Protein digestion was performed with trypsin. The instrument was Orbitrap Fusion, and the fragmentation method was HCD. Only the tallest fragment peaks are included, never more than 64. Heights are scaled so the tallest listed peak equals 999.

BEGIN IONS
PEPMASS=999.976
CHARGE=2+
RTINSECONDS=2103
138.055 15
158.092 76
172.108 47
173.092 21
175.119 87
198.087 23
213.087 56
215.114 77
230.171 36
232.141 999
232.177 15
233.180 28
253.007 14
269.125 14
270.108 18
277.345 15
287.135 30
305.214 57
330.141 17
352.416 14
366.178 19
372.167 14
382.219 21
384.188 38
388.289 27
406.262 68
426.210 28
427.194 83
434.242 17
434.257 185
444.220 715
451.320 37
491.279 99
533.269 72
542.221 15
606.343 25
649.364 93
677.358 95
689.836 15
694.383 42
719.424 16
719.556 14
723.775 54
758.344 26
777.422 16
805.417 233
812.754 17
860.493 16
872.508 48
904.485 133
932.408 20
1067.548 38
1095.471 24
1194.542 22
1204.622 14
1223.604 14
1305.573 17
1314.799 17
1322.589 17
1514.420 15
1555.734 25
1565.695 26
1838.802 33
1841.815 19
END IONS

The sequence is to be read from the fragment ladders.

The precursor at m/z 999.976, charge 2+, has a neutral mass of 1997.937 Da.

y ions read from the C-terminal end; the starting point is water plus a proton (19.018):
y1 175.119: +156.101 = R
y2 232.141: +57.022 = G
y4 444.220: +212.079 = a gap, perhaps D + P
y ion 758.344: +314.124 = a gap, perhaps Q + W
y ion 932.408: +174.064 = a mass that would fit S + S
y ion 1095.471: +163.063 = Y
y ion 1194.542: +99.071 = V
y ion 1322.589: +128.047 = Q
y ion 1565.695: +243.106 = a gap, perhaps G + W
Remaining mass between the last y ion and MH+: 433.25 = E with the terminal +304.21

Series: b; read from: N-terminus; start: a proton (1.007):
b1 434.257: +433.250 = E with the terminal +304.21
b2 491.279: +57.022 = G
b3 677.358: +186.079 = W
b4 805.417: +128.059 = Q
b5 904.485: +99.068 = V
b6 1067.548: +163.063 = Y
b ion 1555.734: +488.186 = residues left unassigned

These singly charged ions give only part of the sequence: [TMTpro]-EGWQVY(174.064 Da)(314.124 Da)(212.079 Da)GR.

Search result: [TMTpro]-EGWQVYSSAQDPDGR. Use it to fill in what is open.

174.064 Da is SS, whose residues add up to 174.064.
314.124 Da is AQD, whose residues add up to 314.123.
212.079 Da is PD, whose residues add up to 212.080.
Calculated mass 1997.940 Da; observed 1997.937 Da.

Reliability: 99%
Ion assignments:
y1-NH3 158.092
y1 175.119
int(DP) 213.087
y2-NH3 215.114
y2 232.141
int(SAQ-H2O) 269.125
int(PDG) 270.108
int(SAQ) 287.135
whole tag 305.214
y3-NH3 330.141
int(GWQ) 372.167
a1 406.262
y4-H2O 426.210
y4-NH3 427.194
b1 434.257
y4 444.220
b2 491.279
y5-NH3 542.221
a3 649.364
b3 677.358
y7 758.344
a4 777.422
b4 805.417
b5 904.485
y9 932.408
b6 1067.548
y10 1095.471
y11 1194.542
b8-H2O 1223.604
y12-NH3 1305.573
y12 1322.589
b11 1555.734
y14 1565.695